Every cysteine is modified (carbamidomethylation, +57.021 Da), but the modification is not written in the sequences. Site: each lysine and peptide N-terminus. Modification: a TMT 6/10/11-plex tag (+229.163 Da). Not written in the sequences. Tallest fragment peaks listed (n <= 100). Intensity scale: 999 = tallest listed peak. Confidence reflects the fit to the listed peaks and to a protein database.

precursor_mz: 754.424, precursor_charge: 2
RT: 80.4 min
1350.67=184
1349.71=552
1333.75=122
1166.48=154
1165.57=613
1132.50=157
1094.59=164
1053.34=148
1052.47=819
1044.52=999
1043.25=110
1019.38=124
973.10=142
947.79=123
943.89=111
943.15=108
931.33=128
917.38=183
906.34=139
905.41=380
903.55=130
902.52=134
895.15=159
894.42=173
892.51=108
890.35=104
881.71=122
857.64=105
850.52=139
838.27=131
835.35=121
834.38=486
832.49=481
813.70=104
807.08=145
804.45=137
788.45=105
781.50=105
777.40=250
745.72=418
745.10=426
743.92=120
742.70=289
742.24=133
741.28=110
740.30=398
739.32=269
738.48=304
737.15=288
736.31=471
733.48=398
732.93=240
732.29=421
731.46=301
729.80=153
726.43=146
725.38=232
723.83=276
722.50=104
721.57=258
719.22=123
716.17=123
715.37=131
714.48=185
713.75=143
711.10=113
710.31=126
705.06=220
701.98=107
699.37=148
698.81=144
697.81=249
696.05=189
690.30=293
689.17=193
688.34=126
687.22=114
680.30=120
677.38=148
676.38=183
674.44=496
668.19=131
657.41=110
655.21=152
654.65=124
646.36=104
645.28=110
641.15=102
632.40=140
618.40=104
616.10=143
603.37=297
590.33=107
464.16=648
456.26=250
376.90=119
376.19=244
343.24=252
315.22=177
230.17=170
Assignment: IIFAGTPDFAAR (0.90)
Modified residues: only the fixed ones
Bond coverage: 8 of 11
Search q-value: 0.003
From protein: Methionyl-tRNA formyltransferase (fmt, Q8X8F1)
Location: 7-18
Neutral mass: 1506.833 Da
Ions assigned:
y_4	464.16
y_6 +PD	676.38
y_7 +T	777.40
y_8 +G	834.38
y_9 +A	905.41
y_10 +F	1052.47
y_11 +I	1165.57
b_1 +I	343.24
b_2 +I	456.26
b_3 +F	603.37
b_4 +A	674.44
b_5 +G	731.46
b_6 +T	832.49
b_8 +PD	1044.52
b_11 +FAA	1333.75
a_1	315.22
parent-H2O^2	745.10
y_8 isotope	835.35
y_9 isotope	906.34
y_10 isotope	1053.34
y_11 isotope	1166.48

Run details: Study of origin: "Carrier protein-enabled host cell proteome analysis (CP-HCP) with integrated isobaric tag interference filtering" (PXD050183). The material is from Escherichia coli. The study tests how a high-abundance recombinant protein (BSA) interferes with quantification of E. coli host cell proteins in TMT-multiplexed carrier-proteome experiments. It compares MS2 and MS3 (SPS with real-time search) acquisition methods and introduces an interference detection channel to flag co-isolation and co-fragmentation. The sample: strain: DH5-alpha; material: cell lysate digest; medium: LB broth. Digestion protease: trypsin. Mass spectrometer Orbitrap Fusion, fragmentation CID. Fragments were measured at unit resolution, so match them within 0.5 m/z.